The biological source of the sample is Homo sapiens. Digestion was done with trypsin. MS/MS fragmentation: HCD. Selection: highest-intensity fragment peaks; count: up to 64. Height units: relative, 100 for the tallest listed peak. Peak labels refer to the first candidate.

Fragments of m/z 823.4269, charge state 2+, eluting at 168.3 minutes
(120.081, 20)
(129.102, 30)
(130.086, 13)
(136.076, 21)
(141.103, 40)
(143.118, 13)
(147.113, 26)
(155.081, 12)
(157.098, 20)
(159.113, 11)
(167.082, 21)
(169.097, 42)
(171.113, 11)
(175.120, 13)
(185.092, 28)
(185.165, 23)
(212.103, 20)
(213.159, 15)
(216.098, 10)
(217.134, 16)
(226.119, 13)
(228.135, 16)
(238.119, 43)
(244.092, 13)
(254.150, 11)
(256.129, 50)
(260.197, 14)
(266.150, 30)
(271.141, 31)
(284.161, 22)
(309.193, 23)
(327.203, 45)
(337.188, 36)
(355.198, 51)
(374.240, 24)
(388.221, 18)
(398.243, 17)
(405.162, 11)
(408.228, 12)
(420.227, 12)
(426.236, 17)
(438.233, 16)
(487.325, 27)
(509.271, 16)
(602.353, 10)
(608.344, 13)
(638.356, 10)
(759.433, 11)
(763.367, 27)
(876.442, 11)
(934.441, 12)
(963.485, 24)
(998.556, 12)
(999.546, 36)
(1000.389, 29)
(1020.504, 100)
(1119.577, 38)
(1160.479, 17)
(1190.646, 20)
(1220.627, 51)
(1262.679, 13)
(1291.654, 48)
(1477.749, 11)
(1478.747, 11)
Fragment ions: {"147.113": "y1 +K", "260.197": "y2 +L", "763.367": "y6", "963.485": "y8 +SI", "1020.504": "y9 +G", "1119.577": "y10 +V", "1220.627": "y11 +T", "1291.654": "y12 +A", "1477.749": "y14 +SV", "169.097": "b2 +AP", "256.129": "b3 +S", "355.198": "b4 +V", "426.236": "b5 +A", "129.102": "y1-H2O", "130.086": "y1-NH3", "238.119": "b3-H2O", "337.188": "b4-H2O", "408.228": "b5-H2O", "509.271": "b6-H2O", "608.344": "b7-H2O", "141.103": "a2", "228.135": "a3", "327.203": "a4", "398.243": "a5", "143.118": "internal VA-CO", "157.098": "internal VG", "167.082": "internal PS-H2O", "171.113": "internal VA", "185.092": "internal PS", "266.150": "internal PSV-H2O", "284.161": "internal PSV", "1478.747": "y14 isotope"}
Putative peptide: APSVATVGSIC(+57.02)DLN(+0.98)LK - 0.99
PTMs: carbamidomethylation on C11 and deamidation on N14; Formula: C70H120N18O25S; Error: -0.0 ppm; Cleavages seen: 10 of 15